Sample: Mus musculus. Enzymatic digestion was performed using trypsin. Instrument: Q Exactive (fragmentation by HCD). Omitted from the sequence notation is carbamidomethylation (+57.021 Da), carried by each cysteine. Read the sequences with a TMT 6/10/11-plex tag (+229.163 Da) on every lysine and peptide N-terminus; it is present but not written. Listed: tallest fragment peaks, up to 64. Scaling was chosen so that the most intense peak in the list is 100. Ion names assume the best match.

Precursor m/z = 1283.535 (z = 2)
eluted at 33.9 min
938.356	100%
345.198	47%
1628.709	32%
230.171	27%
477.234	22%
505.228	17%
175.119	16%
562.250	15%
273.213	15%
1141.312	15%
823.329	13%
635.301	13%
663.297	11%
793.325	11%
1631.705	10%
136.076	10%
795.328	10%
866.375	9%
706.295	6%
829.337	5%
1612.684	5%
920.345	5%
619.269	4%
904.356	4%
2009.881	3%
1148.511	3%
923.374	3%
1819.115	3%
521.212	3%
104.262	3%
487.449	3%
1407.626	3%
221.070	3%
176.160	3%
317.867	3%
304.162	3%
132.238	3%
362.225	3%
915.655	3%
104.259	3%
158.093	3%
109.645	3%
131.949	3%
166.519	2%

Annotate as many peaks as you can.
136.08 imm(Y), 158.09 y1-NH3, 175.12 y1, 230.17 whole tag, 304.16 y2, 345.20 b1, 477.23 a2, 505.23 b2, 521.21 y4, 562.25 b3, 635.30 a4, 663.30 b4, 706.30 y6, 793.33 y7, 795.33 a5, 823.33 b5, 904.36 y8-NH3, 920.35 b6-H2O, 938.36 b6, 1148.51 y10, 1628.71 y14

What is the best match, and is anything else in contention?
DCGTCDPGYYNLQSGQGCER [very high]

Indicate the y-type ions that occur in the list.
y1, y2, y4, y6, y7, y10 and y14.

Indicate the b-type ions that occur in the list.
b1, b2, b3, b4, b5 and b6.

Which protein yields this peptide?
Laminin subunit gamma-1 (Lamc1, P02468), residues 913 to 932.